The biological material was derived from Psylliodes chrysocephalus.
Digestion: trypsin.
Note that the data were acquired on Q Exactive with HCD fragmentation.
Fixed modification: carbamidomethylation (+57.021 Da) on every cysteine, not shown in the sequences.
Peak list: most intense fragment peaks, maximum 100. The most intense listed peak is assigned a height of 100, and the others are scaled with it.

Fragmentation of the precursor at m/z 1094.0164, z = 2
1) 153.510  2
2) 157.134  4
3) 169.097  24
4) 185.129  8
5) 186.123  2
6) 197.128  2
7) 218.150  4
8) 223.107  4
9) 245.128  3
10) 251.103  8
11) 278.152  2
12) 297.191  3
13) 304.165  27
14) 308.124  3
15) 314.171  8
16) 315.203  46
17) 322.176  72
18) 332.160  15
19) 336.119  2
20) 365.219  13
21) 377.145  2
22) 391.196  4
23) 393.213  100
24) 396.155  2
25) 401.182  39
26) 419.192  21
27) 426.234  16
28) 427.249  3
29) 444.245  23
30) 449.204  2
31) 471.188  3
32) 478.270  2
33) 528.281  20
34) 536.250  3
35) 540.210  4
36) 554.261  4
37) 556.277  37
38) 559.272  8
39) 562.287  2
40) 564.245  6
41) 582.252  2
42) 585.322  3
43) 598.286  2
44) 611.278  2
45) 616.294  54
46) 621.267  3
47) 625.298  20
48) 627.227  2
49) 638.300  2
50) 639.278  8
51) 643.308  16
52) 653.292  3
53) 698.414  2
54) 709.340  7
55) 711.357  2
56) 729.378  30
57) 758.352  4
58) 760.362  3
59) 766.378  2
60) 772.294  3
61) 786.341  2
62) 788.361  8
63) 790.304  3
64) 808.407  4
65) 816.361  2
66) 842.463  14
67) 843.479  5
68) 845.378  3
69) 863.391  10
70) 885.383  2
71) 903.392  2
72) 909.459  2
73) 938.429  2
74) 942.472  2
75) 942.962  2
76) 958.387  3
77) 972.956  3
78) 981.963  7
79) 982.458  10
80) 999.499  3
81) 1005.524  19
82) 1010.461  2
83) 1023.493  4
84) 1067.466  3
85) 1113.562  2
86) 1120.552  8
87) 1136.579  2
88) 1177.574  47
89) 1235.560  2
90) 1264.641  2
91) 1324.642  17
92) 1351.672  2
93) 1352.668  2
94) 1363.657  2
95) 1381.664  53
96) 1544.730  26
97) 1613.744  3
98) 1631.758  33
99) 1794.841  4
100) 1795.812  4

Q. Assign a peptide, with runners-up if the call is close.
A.
#1 [Gln->pyro-Glu]-QLPAYSYGFGDYLLGDEPAK	confident, 99%

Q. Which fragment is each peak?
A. 218.150 is y2, 315.203 is y3, 444.245 is y4, 559.272 is y5, 616.294 is y6, 729.378 is y7, 842.463 is y8, 1005.524 is y9, 1120.552 is y10, 1177.574 is y11, 1324.642 is y12, 1381.664 is y13, 1544.730 is y14, 1631.758 is y15, 981.963 is y18^2, 322.176 is b3, 393.213 is b4, 556.277 is b5, 643.308 is b6, 863.391 is b8, 1010.461 is b9, 297.191 is y3-H2O, 426.234 is y4-H2O, 598.286 is y6-H2O, 1363.657 is y13-H2O, 1613.744 is y15-H2O, 972.956 is y18-H2O^2, 304.165 is b3-H2O, 625.298 is b6-H2O, 788.361 is b7-H2O, 845.378 is b8-H2O, 197.128 is a2, 365.219 is a4, 528.281 is a5, 169.097 is int(PA), 223.107 is int(YS-CO), 251.103 is int(YS), 308.124 is int(SYG), 332.160 is int(PAY), 336.119 is int(GDY), 377.145 is int(GFGD), 419.192 is int(PAYS), 449.204 is int(GDYL), 471.188 is int(YSYG), 582.252 is int(PAYSY), 639.278 is int(PAYSYG), 982.458 is y18^2+i

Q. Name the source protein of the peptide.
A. Vitellogenin (PSYICH_LOCUS4159, A0A9P0GA57), residues 225 to 244.